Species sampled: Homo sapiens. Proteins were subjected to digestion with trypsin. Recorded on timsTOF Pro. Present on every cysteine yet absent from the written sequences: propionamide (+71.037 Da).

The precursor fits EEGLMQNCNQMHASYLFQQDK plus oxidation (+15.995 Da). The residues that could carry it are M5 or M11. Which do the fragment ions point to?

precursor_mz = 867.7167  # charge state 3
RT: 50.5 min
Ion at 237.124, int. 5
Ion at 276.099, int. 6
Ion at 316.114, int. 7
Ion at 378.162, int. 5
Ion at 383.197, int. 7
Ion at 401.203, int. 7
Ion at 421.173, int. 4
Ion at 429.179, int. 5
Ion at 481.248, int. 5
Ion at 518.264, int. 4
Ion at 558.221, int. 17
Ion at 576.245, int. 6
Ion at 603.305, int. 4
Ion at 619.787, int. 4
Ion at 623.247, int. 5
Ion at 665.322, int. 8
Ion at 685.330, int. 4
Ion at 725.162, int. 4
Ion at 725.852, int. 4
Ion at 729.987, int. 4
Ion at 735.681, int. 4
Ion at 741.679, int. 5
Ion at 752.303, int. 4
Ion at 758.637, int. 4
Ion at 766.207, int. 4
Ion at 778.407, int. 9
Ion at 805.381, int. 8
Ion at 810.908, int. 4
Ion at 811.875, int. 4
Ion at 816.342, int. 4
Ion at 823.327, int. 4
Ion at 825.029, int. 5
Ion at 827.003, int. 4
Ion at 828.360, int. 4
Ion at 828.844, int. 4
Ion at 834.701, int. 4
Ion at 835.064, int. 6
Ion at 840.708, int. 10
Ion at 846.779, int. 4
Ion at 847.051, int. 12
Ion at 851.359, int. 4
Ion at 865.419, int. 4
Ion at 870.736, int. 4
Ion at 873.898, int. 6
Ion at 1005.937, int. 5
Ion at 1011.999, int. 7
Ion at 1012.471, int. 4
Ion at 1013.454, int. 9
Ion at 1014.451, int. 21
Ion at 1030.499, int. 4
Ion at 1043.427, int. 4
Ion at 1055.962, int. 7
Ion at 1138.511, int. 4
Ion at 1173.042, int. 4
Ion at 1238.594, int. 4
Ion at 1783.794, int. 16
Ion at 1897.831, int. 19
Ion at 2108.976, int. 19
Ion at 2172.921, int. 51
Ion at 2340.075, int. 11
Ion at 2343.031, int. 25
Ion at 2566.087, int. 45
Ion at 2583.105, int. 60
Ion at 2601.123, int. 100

Site: M5. Peptide: EEGLM[Oxidation]QNCNQMHASYLFQQDK. Ion evidence (y(16)++ at 1013.454, y(14)+ at 1783.794 and y(15)+ at 1897.831) fits M5, not M11.

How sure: confident, 99%
Peak assignments:
316.114: b(3)+
518.264: y(4)+
558.221: b(5)-H2O+
665.322: y(5)+
778.407: y(6)+
805.381: y(13)++
1013.454: y(16)++
1783.794: y(14)+
1897.831: y(15)+
2172.921: y(17)+
2343.031: y(19)+
2601.123: precursor+